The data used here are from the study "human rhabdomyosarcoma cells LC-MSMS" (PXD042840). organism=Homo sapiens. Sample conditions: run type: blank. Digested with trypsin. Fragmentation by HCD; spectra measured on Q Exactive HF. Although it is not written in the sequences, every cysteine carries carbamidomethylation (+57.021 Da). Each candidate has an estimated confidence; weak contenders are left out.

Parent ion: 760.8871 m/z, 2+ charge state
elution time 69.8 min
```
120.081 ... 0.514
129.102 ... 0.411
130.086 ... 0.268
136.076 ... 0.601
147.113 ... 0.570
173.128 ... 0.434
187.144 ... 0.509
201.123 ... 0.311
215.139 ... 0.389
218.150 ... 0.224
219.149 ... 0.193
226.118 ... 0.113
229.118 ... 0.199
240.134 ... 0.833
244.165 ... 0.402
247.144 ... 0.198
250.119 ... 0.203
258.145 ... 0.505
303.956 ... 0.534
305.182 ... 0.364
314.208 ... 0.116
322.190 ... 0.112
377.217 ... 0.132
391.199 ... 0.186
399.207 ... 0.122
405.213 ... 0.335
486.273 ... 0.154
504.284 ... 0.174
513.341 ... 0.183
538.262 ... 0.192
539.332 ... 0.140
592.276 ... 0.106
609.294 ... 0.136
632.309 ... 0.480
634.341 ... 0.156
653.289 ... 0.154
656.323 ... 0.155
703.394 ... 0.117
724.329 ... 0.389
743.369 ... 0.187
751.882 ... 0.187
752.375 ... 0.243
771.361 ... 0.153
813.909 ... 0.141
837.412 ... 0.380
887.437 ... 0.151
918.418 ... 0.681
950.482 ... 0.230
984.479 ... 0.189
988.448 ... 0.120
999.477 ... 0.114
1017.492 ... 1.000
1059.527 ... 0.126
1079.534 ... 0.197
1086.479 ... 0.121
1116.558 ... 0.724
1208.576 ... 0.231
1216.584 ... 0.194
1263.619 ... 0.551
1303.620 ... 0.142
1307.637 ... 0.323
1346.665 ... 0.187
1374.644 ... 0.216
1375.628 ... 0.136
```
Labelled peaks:
147.11: y_1
218.15: y_2
305.18: y_3
634.34: y_6
918.42: y_8
1017.49: y_9
1116.56: y_10
1263.62: y_11
632.31: y_11^2+
258.15: b_3
405.21: b_4
504.28: b_5
887.44: b_8
1216.58: b_11
1303.62: b_12
1374.64: b_13
129.10: y_1-18
130.09: y_1-17
201.12: y_2-17
999.48: y_9-18
240.13: b_3-18
486.27: b_5-18
377.22: a_4
1346.67: a_13
751.88: precursor-18^2+
752.38: precursor-17^2+
219.15: FV-28 internal
247.14: FV internal
120.08: imm F
Sequences that fit:
1) GSIFVVFDSIESAK + a sodium ion in place of a proton (+21.982 Da) (site open) [highly likely]
Protein: Lupus La protein (SSB, P05455) | Location: 152-165 | Taxon: Homo sapiens | Observed mass: 1519.760 Da